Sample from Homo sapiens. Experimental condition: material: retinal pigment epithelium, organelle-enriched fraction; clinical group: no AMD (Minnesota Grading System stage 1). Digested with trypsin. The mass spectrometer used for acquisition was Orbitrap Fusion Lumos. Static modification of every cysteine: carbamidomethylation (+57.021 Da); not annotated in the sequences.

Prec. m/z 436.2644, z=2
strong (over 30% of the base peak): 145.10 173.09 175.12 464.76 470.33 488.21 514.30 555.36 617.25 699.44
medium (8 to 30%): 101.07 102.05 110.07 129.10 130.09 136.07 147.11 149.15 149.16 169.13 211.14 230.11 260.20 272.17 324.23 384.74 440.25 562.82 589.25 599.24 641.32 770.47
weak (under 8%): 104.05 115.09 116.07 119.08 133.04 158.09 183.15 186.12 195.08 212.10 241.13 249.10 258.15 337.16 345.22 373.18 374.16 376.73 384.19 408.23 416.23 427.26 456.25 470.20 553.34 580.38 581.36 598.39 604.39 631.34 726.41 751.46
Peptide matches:
  TATQPLLK (99%)
Modified residues: none | Formula: C39H70N10O12 | Precursor mass error: -3.7 ppm | Intensity explained: 33% | Source protein: Solute carrier family 12 member 2 (SLC12A2, P55011) | Taxon: Homo sapiens | Observed mass: 870.514 Da | Order not shown by the fragments: P5-L6
What each peak is: 101.07 is imm. Q, 129.10 is y1-H2O, 130.09 is y1-NH3, 145.10 is a2, 147.11 is y1, 173.09 is b2, 260.20 is y2, 324.23 is int PLL, 376.73 is y7-H2O++, 384.19 is b4-H2O, 427.26 is parent-H2O++, 440.25 is int TQPL, 470.33 is y4, 581.36 is y5-NH3, 598.39 is y5, 699.44 is y6, 770.47 is y7
Apparently also in the isolation window: TRDDEPVCGRPLGIR (4+), giving 175.12 is y1, 258.15 is b2, 345.22 is y3, 373.18 is b3, 488.21 is b4, 555.36 is y5, 617.25 is b5